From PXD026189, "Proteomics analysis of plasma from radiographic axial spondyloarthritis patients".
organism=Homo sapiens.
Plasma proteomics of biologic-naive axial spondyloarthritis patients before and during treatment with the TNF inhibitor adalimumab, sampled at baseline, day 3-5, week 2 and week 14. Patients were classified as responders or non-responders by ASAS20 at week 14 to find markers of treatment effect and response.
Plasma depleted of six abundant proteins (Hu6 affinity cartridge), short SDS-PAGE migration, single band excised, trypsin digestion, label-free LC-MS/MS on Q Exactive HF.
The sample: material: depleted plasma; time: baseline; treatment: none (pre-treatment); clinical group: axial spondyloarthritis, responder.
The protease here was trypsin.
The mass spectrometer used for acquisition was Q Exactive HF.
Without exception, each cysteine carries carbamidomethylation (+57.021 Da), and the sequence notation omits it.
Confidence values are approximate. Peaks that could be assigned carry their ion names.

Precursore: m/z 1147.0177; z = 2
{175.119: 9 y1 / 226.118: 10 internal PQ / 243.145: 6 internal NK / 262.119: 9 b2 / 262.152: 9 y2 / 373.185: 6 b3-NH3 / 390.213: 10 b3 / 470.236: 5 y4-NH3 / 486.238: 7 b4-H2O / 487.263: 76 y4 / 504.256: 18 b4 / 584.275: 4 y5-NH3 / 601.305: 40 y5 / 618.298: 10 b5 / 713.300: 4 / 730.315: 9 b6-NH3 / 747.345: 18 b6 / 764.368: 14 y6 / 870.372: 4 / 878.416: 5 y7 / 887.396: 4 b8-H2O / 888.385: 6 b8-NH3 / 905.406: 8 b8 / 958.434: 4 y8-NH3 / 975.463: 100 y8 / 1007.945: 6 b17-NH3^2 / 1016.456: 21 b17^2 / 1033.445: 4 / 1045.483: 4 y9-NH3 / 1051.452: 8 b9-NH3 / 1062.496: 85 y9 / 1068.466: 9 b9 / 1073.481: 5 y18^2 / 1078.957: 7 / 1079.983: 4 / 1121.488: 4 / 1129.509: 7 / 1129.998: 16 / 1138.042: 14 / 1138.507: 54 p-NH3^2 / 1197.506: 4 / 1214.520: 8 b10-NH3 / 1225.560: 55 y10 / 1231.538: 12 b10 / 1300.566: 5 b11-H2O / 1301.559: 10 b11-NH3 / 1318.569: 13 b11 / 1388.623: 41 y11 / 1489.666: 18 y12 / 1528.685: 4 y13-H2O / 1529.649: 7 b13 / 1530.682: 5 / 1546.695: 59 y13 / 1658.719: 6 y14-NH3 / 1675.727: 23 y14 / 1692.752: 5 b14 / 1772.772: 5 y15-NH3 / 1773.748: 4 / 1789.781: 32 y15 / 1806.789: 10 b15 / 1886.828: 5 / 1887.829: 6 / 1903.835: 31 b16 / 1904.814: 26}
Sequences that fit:
- FNKNNEGTYYSPNYNPQSR (0.99)
Modified residues: none; Calculated mass: 2292.0196 Da; Cleavages seen: 18 of 18; Taxon: Homo sapiens; Precursor neutral mass: 2292.021 Da